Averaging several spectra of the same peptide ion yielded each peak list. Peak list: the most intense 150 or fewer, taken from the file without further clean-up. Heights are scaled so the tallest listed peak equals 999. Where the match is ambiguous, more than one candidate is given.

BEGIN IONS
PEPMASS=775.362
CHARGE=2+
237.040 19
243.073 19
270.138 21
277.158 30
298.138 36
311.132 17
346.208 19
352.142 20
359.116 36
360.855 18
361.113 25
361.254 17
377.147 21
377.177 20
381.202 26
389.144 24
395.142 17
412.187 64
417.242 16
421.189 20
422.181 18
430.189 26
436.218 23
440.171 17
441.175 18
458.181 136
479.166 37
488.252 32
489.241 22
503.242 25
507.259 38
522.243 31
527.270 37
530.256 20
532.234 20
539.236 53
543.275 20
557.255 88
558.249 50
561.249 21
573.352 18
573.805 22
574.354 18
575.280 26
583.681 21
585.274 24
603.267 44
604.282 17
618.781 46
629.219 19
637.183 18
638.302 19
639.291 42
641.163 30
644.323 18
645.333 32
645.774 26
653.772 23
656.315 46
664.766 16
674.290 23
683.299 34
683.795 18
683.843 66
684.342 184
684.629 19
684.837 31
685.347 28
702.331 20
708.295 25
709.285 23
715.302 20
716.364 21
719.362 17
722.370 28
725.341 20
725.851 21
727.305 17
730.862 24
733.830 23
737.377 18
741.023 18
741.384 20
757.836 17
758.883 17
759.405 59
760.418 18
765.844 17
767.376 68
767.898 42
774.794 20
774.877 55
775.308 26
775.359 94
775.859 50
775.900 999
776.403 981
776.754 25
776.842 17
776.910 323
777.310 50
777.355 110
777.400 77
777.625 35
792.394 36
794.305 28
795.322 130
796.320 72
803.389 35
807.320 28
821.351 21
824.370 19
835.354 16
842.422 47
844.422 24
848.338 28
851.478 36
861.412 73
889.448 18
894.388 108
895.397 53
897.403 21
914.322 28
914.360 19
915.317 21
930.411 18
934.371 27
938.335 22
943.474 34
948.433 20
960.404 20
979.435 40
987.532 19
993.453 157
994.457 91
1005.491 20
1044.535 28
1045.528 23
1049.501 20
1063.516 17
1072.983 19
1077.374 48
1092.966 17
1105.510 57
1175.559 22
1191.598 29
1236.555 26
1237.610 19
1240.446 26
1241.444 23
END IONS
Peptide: ENDVVVVSGETGC(+57.02)GK (99%)
Elemental formula: C62H104N18O26S | Stretches of unproven order: E1-D3, G9-E10, G12-K15
Peak identities: 359.116 b3; 421.189 y4; 430.189 a4; 440.171 b4-H2O; 458.181 b4; 522.243 y5; 539.236 b5-H2O; 557.255 b5; 558.249 b5 13C; 638.302 b6-H2O; 639.291 b6-NH3; 656.315 b6; 702.331 y14-NH3^2; 708.295 y7; 737.377 b7-H2O; 775.359 parent^2; 775.859 parent^2 13C; 777.310 y8-H2O; 795.322 y8; 796.320 y8 13C; 842.422 b8; 894.388 y9; 895.397 y9 13C; 993.453 y10; 994.457 y10 13C; 1191.598 y12

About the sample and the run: The sample was taken from Zea mays. These are CID spectra.